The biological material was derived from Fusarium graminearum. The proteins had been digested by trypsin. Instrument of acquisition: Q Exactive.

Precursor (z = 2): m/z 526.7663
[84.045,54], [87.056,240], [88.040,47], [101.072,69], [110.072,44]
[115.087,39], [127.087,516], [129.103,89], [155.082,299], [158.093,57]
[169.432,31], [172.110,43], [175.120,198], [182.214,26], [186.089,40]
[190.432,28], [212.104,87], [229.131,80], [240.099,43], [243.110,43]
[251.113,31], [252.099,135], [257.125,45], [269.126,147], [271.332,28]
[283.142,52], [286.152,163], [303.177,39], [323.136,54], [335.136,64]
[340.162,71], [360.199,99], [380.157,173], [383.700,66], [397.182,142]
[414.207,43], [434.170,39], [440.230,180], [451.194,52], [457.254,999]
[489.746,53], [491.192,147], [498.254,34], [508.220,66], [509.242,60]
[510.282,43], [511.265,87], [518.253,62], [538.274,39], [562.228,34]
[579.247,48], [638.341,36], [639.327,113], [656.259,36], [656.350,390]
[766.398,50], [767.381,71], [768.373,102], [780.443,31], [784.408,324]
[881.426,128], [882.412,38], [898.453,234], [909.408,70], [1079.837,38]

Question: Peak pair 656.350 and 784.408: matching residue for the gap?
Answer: Subtraction gives 128.058, which matches the residue mass of glutamine (Q) (128.059).

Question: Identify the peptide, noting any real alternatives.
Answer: GPNQQAPGQR (99%)

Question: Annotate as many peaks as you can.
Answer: imm(Q-NH3) = 84.045; imm(N) = 87.056; imm(Q) = 101.072; a2 = 127.087; b2 = 155.082; y1-NH3 = 158.093; y1 = 175.120; int. GQ = 186.089; int. PN = 212.104; int. QQ-CO = 229.131; int. NQ = 243.110; b3-H2O = 251.113; b3-NH3 = 252.099; int. QQ = 257.125; b3 = 269.126; int. PGQ = 283.142; y2-NH3 = 286.152; y2 = 303.177; int. PNQ = 340.162; y3 = 360.199; b4-NH3 = 380.157; b4 = 397.182; y4-NH3 = 440.230; y4 = 457.254; y9-NH3^2 = 489.746; y9^2 = 498.254; b5-NH3 = 508.220; y5-NH3 = 511.265; prec-NH3^2 = 518.253; y6-NH3 = 639.327; y6 = 656.350; y7-NH3 = 767.381; y7 = 784.408; y8-NH3 = 881.426; y8 = 898.453

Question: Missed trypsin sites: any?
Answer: Missed sites: 0.

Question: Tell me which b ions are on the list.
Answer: b2, b3 and b4.

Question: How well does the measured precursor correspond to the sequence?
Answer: Expected m/z 526.7652; deviation +2.0 ppm.